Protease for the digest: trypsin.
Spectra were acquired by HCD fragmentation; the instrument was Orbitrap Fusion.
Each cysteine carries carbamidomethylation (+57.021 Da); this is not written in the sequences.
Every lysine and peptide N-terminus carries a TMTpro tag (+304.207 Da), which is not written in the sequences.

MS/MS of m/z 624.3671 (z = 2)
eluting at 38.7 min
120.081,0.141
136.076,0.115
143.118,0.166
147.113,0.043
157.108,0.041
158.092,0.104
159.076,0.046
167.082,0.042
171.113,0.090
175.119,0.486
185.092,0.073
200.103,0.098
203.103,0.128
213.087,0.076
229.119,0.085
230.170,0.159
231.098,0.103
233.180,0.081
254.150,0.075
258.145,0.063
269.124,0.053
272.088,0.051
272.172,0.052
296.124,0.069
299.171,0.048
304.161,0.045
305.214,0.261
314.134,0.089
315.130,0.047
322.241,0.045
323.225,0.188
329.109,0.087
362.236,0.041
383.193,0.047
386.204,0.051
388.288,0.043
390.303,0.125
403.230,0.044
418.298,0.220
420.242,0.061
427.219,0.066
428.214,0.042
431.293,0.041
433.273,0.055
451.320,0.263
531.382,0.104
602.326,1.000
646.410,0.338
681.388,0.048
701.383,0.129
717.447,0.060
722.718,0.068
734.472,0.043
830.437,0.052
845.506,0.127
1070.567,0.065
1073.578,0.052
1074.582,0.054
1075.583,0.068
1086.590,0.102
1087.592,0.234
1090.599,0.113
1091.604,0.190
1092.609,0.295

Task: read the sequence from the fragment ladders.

The precursor is at m/z 624.3671, its charge is 2+, and its neutral mass is 1246.720 Da.

Starting from water plus a proton (19.018), the y series reads from the C-terminus:
y1 175.119: +156.101 = R
y2 304.161: +129.042 = E
y3 403.230: +99.069 = V
y5 602.326: +199.096 = perhaps A + Q (order unknown)
y7 830.437: +228.111 = perhaps D + L/I, or E + V, or M + P (order unknown)
Intact peptide (MH+) less the final y ion: 417.29 = L/I with the terminal +304.21

Start at 1.007 (a proton) and follow the b series from the N-terminus:
b1 418.298: +417.291 = L/I with the terminal +304.21
b2 531.382: +113.084 = L/I
b3 646.410: +115.028 = D
b4 717.447: +71.037 = A
b5 845.506: +128.059 = Q
Last b -> MH+ - H2O (whole peptide): 384.21 = a gap of unknown composition

The matched sequence, LLDAQVER, has a theoretical mass of 1246.721 Da. The mass differences alone cannot distinguish L from I.

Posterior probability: 0.99
Fragment ions: y1-H2O = 157.108, y1-NH3 = 158.092, y1 = 175.119, int AQV = 299.171, y2 = 304.161, cleaved tag = 305.214, int DAQ = 315.130, y3-NH3 = 386.204, a1 = 390.303, y3 = 403.230, b1 = 418.298, int LDAQ = 428.214, b2 = 531.382, y5 = 602.326, b3 = 646.410, b4 = 717.447, y7 = 830.437, b5 = 845.506